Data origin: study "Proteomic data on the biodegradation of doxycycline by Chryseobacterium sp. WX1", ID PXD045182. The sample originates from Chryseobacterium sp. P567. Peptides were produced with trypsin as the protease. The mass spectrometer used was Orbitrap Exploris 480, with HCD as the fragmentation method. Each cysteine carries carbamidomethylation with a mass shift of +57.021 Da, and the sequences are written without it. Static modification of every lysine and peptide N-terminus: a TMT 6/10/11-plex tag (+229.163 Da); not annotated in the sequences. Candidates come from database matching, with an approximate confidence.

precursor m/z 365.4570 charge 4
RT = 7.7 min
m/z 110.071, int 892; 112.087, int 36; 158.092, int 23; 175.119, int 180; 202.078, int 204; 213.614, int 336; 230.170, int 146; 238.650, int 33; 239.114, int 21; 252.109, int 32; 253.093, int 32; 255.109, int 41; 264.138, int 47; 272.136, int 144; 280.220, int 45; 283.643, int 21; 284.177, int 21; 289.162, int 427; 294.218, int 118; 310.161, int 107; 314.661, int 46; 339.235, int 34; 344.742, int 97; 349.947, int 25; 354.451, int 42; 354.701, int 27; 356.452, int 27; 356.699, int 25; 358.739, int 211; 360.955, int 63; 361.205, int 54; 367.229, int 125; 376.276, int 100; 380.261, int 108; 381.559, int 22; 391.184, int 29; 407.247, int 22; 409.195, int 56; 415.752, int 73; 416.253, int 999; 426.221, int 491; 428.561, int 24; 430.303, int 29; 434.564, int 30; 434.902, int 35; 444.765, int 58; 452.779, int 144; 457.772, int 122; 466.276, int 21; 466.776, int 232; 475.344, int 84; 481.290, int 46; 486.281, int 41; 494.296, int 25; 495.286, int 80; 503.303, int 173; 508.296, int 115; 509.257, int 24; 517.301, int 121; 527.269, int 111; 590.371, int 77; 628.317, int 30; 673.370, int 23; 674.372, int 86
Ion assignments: y1 at 175.119 | y2 at 289.162 | y3 at 426.221 | y3(2+) at 213.614 | y4 at 527.269 | y4(2+) at 264.138 | y5 at 628.317 | y5(2+) at 314.661 | b1(2+) at 294.218 | b2(2+) at 358.739 | b3(2+) at 416.253 | b4(2+) at 466.776 | b5(2+) at 517.301 | y1-17 at 158.092 | y2-17 at 272.136 | y3-17 at 409.195 | y4-18 at 509.257 | b3-18(2+) at 407.247 | b4-18(2+) at 457.772 | b5-18(2+) at 508.296 | precursor-18(4+) at 360.955 | precursor-17(4+) at 361.205 | internal TH at 239.114 | internal HN at 252.109 | imm(H) at 110.071 | imm(R-17) at 112.087 | tag ion at 230.170
Proposed sequence: KEDTTHNR
Conf.: very high
Also possible: -
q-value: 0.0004
Specificity: one end was not made by the enzyme